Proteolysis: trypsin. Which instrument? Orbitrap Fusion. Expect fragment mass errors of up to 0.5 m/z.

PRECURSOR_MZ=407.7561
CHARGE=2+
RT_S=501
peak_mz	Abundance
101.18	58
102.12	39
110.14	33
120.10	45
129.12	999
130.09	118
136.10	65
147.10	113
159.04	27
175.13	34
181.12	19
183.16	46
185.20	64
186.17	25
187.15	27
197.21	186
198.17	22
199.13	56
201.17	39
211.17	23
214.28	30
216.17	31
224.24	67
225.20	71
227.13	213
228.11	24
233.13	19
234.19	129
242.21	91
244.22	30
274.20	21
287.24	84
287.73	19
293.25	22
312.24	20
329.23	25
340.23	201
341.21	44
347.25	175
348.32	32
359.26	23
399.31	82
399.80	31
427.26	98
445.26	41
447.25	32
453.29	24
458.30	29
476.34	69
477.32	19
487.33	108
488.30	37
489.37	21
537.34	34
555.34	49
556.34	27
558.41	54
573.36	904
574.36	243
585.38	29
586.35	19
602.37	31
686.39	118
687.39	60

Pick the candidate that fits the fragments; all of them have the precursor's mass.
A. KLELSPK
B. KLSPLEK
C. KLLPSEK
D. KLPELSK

Option D. Matched b and y fragment ions: 6 for A, 6 for B, 6 for C and 8 for D.

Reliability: 99%
Marked peaks: y1 = 147.10 | y2 = 234.19 | y3 = 347.25 | y4 = 476.34 | y5 = 573.36 | y5(2+) = 287.24 | y6 = 686.39 | b2 = 242.21 | y1-H2O = 129.12 | y2-H2O = 216.17 | y3-H2O = 329.23 | y4-H2O = 458.30 | y5-H2O = 555.34 | b2-H2O = 224.24 | b2-NH3 = 225.20 | a1 = 101.18 | a2 = 214.28 | y4 13C = 477.32 | y5 13C = 574.36 | y6 13C = 687.39